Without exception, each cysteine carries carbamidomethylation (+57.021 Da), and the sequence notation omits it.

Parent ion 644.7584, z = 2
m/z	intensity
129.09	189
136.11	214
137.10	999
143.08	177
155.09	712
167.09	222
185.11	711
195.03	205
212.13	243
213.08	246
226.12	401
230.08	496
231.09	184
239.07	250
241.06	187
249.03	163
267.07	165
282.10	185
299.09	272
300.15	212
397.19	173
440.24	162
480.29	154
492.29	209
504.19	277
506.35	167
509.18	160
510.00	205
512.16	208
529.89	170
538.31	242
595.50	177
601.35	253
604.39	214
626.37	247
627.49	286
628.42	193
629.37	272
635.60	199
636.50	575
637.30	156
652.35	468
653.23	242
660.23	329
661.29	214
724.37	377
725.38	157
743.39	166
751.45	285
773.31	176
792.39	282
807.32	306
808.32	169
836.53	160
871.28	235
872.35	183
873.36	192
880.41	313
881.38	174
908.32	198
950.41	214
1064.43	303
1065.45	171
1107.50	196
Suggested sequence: DNSTM(+15.99)GYMM(+15.99)AK(+8.01) - tentative; else DNSTM(+15.99)GYM(+15.99)MAK(+8.01) - tentative
The fragments leave the site open.
Precursor neutral mass: 1287.502 Da
Marked peaks under the best match: imm Y at 136.11, y1-18 at 137.10, y1 at 155.09, b2-18 at 212.13, b2-17 at 213.08, y2 at 226.12, b2 at 230.08, b3-18 at 299.09, y4 at 504.19, parent-18(2+) at 635.60, y6 at 724.37, y6 M+1 at 725.38, y7 at 871.28

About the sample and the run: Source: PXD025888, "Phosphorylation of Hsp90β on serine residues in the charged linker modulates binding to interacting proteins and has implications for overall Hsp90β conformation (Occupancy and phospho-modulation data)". The sample is from Homo sapiens. Acquisition instrument: Orbitrap Fusion. Fragment masses are of low resolution, good to about 0.5 m/z.